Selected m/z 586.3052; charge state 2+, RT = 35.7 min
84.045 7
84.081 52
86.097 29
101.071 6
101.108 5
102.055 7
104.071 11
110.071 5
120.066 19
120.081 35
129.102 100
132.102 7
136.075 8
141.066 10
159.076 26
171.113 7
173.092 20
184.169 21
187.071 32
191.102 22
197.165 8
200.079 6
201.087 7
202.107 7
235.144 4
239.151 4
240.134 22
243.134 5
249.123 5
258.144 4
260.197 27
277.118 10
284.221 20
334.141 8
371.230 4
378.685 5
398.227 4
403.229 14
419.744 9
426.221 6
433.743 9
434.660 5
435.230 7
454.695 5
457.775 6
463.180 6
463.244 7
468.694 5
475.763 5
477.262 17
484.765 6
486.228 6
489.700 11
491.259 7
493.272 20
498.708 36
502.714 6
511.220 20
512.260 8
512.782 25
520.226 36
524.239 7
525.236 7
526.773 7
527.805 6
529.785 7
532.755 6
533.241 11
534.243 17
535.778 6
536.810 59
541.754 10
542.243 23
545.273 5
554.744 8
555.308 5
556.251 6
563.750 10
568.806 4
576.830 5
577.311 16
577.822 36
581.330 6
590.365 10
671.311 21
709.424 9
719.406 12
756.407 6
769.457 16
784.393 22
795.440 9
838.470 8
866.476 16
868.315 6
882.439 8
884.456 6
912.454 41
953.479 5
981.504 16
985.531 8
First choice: GEFEKKYVAT
Certainty: confident, 99%
Not ruled out: none close
PTMs: none
Chemical formula: C54H82N12O17
Calculated monoisotopic mass: 1170.5921 Da
Error: +3.2 ppm
Explained intensity: 27%
Backbone bonds with an ion: 7 of 9
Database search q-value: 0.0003
Protein's organism: Homo sapiens
Precursor neutral mass: 1170.596 Da
What each peak is: immonium E-H2O (84.045), immonium K-NH3 (84.081), immonium K (101.108), y1-H2O (102.055), y1 (120.066), immonium F (120.081), immonium Y (136.075), a2 (159.076), y2-H2O (173.092), b2 (187.071), y2 (191.102), b3 (334.141), y7^2 (419.744), y4-H2O (435.230), b4 (463.180), y8-NH3^2 (484.765), b8^2 (491.259), y8^2 (493.272), b9^2 (526.773), y5 (581.330), y6 (709.424), y7 (838.470), b7 (882.439), b8 (981.504), y8 (985.531)

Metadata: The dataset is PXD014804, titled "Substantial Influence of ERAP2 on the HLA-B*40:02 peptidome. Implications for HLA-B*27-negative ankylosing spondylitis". The sample comes from Homo sapiens. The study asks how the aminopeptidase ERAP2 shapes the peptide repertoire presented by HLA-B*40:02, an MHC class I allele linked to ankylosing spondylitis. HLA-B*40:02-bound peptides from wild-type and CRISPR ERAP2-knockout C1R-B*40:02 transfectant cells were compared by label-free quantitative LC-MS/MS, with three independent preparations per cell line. HLA class I peptides immunopurified from 1x10^9 cells with W6/32 antibody, eluted with 1% TFA, 5 kDa filtered; Reprosil C18-Aqua capillary column, 180 min 7-40% acetonitrile gradient, Q Exactive Plus data-dependent MS/MS. Protease treatment was omitted before the peptides were measured. Fragmentation = HCD.